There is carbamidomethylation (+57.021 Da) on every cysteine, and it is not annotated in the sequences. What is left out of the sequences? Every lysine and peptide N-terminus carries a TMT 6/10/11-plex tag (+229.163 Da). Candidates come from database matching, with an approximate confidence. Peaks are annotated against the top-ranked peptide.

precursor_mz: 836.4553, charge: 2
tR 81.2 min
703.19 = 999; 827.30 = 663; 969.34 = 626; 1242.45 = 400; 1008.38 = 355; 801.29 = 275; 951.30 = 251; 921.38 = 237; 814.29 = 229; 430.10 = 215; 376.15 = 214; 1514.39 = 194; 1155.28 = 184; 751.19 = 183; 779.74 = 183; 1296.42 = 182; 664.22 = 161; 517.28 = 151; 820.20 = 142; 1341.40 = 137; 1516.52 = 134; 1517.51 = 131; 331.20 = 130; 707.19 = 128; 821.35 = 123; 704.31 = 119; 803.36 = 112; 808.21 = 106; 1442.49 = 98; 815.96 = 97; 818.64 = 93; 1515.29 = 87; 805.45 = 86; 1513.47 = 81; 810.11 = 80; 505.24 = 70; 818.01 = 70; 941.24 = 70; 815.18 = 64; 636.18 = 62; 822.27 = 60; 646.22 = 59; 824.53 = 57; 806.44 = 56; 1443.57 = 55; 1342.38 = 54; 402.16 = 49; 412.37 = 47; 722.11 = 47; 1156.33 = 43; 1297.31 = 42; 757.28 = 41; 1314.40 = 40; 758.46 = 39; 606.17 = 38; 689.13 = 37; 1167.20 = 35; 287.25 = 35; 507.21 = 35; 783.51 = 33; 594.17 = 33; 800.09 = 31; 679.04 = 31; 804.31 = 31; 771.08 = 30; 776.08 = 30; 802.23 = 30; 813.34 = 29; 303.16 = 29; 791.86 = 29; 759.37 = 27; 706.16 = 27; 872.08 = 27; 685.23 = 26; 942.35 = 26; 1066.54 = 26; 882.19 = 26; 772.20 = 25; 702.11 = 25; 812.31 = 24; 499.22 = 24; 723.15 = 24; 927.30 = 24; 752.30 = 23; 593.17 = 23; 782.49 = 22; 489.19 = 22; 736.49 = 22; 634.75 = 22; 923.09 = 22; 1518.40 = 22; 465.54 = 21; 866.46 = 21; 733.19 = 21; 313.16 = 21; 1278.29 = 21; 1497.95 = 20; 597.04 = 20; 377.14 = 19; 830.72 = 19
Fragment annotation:
mz,ion
376.15,y(1)+
505.24,y(2)+
606.17,y(3)+
703.19,y(4)+
921.38,y(6)+
1008.38,y(7)+
1242.45,y(9)+
1341.40,y(10)+
331.20,b(1)+
430.10,b(2)+
517.28,b(3)+
664.22,b(4)+
751.19,b(5)+
969.34,b(7)+
1066.54,b(8)+
1296.42,b(10)+
685.23,y(4)-H2O+
499.22,b(3)-H2O+
646.22,b(4)-H2O+
733.19,b(5)-H2O+
820.20,b(6)-H2O+
951.30,b(7)-H2O+
303.16,a(1)+
402.16,a(2)+
489.19,a(3)+
636.18,a(4)+
827.30,prec-H2O++
377.14,y(1)+ isotope
704.31,y(4)+ isotope
752.30,b(5)+ isotope
1297.31,b(10)+ isotope
1342.38,y(10)+ isotope
Leading candidate: TVSFSSMPTEK (99%)
Modified residues: only the fixed ones
Molecular formula: C68[13C]8H124N14[15N]2O23S
Mass error: +0.3 ppm
Protein: Inactive phospholipase C-like protein 2 (Plcl2, Q8K394)
Residues: 122-132
Measured neutral mass: 1670.896 Da
Order taken from the database: S6-M7

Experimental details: The sample comes from Mus musculus. The enzyme used for digestion was trypsin. Method used for fragmentation: CID. The fragment scans are low resolution (about ±0.5 m/z).